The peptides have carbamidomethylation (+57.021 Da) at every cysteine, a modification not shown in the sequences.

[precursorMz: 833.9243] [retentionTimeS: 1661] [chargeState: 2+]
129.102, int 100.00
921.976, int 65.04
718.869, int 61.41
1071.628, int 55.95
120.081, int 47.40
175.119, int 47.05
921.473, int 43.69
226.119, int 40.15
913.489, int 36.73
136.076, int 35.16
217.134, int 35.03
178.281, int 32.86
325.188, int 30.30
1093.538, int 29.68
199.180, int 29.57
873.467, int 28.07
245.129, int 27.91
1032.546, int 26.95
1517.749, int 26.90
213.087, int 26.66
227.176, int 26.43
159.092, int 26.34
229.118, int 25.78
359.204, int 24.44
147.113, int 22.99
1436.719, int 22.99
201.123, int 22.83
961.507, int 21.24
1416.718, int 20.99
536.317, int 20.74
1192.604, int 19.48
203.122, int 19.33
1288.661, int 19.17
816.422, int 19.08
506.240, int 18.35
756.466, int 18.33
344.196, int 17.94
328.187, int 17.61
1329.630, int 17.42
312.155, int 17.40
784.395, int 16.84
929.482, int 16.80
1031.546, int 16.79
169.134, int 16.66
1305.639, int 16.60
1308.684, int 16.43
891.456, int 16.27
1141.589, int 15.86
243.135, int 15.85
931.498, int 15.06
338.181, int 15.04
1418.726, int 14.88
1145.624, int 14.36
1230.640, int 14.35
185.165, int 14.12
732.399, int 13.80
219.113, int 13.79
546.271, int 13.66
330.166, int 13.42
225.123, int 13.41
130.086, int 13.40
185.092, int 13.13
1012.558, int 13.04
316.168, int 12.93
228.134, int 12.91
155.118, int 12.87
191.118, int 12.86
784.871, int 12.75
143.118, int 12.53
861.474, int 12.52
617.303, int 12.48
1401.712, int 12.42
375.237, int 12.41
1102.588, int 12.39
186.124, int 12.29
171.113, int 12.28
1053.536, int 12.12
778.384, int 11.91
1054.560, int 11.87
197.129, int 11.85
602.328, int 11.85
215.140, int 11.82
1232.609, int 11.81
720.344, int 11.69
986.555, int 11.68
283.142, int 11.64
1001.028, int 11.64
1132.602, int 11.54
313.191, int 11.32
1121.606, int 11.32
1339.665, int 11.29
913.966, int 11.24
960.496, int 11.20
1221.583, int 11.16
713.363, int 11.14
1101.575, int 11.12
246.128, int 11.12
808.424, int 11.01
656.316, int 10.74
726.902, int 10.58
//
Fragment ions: 120.08: Imm-F, 129.10: y1-H2O, 130.09: y1-NH3, 147.11: y1, 203.12: a2, 718.87: y12^2+, 778.38: y6, 784.40: y13^2+, 873.47: y7-H2O, 891.46: y7, 1093.54: y9, 1192.60: y10, 1339.67: y11, 1418.73: y12-H2O, 1436.72: y12
Top hit: VMPFVAMIKENMEK
Assignment confidence: almost certain
Monoisotopic mass: 1665.8292 Da
Precursor error: +2.9 ppm
Cleavages seen: 8 of 13
From protein: Leucine--tRNA ligase, cytoplasmic (Lars1, Q8BMJ2)
Species: Mus musculus
Neutral mass: 1665.834 Da
Order not fixed by the main ion series: A6-M7, K9-E13

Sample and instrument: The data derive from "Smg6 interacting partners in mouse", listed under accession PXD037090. Species: Mus musculus. Conditions of this sample: material: chromatoid body from testis; genotype: control (Smg6 floxed, Ngn3-Cre negative); extract: DDX4 immunoprecipitation (chromatoid body isolation). The enzyme used for digestion was trypsin. MS instrument: LTQ Orbitrap Elite | fragmentation: HCD.